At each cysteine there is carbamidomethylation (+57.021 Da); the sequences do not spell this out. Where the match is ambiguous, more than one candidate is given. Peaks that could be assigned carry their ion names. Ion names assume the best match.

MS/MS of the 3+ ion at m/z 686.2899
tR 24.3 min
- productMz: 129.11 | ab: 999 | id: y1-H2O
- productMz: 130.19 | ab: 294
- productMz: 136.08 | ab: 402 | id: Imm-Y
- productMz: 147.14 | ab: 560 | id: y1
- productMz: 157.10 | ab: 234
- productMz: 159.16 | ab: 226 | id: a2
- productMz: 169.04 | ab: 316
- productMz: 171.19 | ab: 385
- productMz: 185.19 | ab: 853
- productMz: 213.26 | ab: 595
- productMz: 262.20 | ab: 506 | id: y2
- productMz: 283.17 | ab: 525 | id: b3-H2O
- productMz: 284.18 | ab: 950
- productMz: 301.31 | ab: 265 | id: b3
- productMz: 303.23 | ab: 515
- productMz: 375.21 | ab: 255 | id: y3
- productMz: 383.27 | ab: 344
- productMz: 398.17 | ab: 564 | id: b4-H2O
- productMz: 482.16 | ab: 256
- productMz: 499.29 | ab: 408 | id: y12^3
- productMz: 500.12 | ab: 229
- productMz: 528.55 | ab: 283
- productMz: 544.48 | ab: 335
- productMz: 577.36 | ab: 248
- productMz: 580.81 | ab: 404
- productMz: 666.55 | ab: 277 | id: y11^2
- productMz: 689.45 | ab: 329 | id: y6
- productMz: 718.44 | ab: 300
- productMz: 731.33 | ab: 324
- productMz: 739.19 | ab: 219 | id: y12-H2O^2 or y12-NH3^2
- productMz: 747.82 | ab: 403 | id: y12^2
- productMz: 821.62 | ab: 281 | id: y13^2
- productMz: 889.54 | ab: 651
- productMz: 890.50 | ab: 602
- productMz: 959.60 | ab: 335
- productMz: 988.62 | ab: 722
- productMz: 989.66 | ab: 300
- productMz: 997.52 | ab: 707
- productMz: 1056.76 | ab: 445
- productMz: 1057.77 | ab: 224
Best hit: EGNDFYHEM[Oxidation]NDSQVLDK
Posterior probability: 0.99
Modified residues: oxidation on M9
Molecular formula: C86H125N23O34S
Mass error: -0.1 ppm
Matched intensity: 36%
Backbone bonds with an ion: 8 of 16
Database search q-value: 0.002
Protein: ATP synthase subunit beta (atpD, P57124)
Observed mass: 2055.848 Da
Stretches of unproven order: E1-N3, H7-D11, S12-V14

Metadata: Taxon: Buchnera aphidicola str. APS (Acyrthosiphon pisum). Proteins were cut into peptides with trypsin. The peptides were measured on Orbitrap Fusion. The fragment scans are low resolution (about ±0.5 m/z).